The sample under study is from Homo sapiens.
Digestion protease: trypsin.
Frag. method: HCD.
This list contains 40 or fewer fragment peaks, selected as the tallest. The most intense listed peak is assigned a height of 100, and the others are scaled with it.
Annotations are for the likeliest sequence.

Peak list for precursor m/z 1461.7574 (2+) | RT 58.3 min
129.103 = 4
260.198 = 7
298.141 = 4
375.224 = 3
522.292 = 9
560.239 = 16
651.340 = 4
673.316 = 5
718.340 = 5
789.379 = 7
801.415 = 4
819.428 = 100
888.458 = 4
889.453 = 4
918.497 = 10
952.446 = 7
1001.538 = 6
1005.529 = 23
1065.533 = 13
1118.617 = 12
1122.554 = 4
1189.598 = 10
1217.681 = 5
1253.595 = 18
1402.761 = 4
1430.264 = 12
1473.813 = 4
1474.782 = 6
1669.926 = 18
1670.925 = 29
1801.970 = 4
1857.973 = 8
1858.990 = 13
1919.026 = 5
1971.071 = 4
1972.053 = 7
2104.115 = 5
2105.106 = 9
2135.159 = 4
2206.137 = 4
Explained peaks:
260.198 → y2
375.224 → y3
522.292 → y4
651.340 → y5
819.428 → y7
918.497 → y8
1005.529 → y9
1118.617 → y10
1217.681 → y11
1402.761 → y13
1473.813 → y14
1669.926 → y16
1857.973 → y18
1971.071 → y19
718.340 → b6
789.379 → b7
952.446 → b8
1065.533 → b9
1122.554 → b10
1253.595 → b11
129.103 → y1-H2O
801.415 → y7-H2O
1001.538 → b9-CH4SO
1189.598 → b11-CH4SO
298.141 → PAE internal
560.239 → PAEFD internal
1670.925 → y16 13C
1858.990 → y18 13C
Top hit: LKEM(ox)AEAYLGMPVANAVISVPAEFDLK
Confidence in the match: 99%
Modifications: oxidation on M4 | Precursor mass error: +2.9 ppm | Bond coverage: 17 of 26 | Protein match: Heat shock 70 kDa protein 13 (HSPA13, P48723) | Protein positions: 155-181 | Observed mass: 2921.500 Da | Residues whose order the peaks leave open: L1-E6, P12-V13, N15-A16, P21-A22, L26-K27